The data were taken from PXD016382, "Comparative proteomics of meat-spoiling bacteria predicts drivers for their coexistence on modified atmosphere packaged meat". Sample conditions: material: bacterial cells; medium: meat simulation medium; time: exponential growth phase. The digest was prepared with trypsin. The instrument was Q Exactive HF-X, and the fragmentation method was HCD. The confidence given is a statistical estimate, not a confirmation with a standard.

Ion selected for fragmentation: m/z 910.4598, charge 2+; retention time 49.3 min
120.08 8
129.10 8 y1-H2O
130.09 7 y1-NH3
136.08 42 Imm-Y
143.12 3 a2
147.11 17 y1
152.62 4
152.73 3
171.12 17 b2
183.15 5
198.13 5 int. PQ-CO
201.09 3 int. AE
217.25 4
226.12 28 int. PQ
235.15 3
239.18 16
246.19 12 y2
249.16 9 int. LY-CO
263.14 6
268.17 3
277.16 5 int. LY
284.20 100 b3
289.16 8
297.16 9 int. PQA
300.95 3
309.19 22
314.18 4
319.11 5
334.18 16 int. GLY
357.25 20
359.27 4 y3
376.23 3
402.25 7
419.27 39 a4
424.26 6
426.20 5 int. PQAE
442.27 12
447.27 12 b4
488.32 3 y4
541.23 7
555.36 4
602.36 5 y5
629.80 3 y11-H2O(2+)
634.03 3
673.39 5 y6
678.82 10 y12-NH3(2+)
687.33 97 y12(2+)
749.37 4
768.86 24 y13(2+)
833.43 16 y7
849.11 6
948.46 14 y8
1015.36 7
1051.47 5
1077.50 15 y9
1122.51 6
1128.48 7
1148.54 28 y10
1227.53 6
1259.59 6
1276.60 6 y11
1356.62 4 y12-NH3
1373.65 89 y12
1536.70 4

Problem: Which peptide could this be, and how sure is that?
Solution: IGLYPQAEDC(cam)ANEIVK
Estimated confidence: very strong

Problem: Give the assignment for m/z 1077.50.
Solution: That peak, m/z 1077.50, is y9: the last 9 residues (EDCANEIVK), charge 1+.